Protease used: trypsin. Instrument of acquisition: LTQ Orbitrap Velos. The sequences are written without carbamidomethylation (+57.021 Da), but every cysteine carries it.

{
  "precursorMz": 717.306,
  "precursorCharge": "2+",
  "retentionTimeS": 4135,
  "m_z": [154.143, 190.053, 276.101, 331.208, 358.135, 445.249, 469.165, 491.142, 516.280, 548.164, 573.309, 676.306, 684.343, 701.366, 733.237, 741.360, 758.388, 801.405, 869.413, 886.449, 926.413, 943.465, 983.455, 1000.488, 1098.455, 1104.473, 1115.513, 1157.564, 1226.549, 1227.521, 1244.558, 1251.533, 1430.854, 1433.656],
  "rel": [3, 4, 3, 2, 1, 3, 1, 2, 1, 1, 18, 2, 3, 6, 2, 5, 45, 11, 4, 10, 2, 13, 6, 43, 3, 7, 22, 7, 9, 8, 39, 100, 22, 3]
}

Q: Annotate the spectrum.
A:
331.208 y3 +GVR
445.249 y4 +N
573.309 y6 +GA
701.366 y7 +Q
758.388 y8 +G
886.449 y9 +Q
943.465 y10 +G
1000.488 y11 +G
1115.513 y12 +D
1244.558 y13 +E
190.053 b1 +[Acetyl]-M[Oxidation]
491.142 b4 +EDG
548.164 b5 +G
733.237 b7 +QG
684.343 y7-17
741.360 y8-17
869.413 y9-17
983.455 y11-17
1226.549 y13-18
1227.521 y13-17
358.135 internal DGGQ

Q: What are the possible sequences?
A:
#1 [Acetyl]-M[Oxidation]EDGGQGQGANGVR - 99%

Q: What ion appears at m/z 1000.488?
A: The ion at m/z 1000.488 is y11, corresponding to the last 11 residues (GGQGQGANGVR), charge 1+.

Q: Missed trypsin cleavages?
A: None present.